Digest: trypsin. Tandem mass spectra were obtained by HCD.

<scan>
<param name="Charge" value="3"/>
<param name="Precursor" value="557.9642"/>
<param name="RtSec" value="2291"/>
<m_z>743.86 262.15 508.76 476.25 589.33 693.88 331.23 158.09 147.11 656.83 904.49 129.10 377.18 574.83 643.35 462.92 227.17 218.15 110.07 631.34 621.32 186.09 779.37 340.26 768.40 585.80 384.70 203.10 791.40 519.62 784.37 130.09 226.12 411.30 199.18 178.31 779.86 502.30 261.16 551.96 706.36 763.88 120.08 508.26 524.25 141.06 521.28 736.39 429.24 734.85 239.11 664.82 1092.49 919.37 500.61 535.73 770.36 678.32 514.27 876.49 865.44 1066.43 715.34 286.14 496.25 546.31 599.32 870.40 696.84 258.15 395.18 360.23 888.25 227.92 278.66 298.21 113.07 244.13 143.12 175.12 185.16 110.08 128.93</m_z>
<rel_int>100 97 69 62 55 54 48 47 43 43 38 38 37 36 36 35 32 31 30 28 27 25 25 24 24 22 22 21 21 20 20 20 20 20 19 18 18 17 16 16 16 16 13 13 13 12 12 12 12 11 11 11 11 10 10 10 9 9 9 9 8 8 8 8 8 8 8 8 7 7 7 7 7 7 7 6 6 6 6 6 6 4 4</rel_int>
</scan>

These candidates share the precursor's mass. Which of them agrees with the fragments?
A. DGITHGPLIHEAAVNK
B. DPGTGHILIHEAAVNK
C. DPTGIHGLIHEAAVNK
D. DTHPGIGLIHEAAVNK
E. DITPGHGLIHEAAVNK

The answer is DGITHGPLIHEAAVNK, option A. Ion matches (b and y): 21 for A, 15 for B, 15 for C, 15 for D and 15 for E.

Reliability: 99%
Ion assignments: 693.88 -> y13²⁺, 147.11 -> y1, 656.83 -> b13²⁺, 904.49 -> b9, 129.10 -> y1-H2O, 574.83 -> y11²⁺, 643.35 -> y12²⁺, 462.92 -> y13³⁺, 110.07 -> immonium H, 631.34 -> y6, 621.32 -> b12²⁺, 768.40 -> y7, 585.80 -> b11²⁺, 384.70 -> y7²⁺, 791.40 -> b8, 519.62 -> y15³⁺, 130.09 -> y1-NH3, 502.30 -> y5, 261.16 -> y2, 551.96 -> precursor-H2O³⁺, 706.36 -> b14²⁺, 524.25 -> b5, 521.28 -> b10²⁺, 500.61 -> y14³⁺, 678.32 -> b7, 876.49 -> a9, 286.14 -> b3, 496.25 -> a5, 546.31 -> y10²⁺, 258.15 -> a3, 360.23 -> y3, 244.13 -> y2-NH3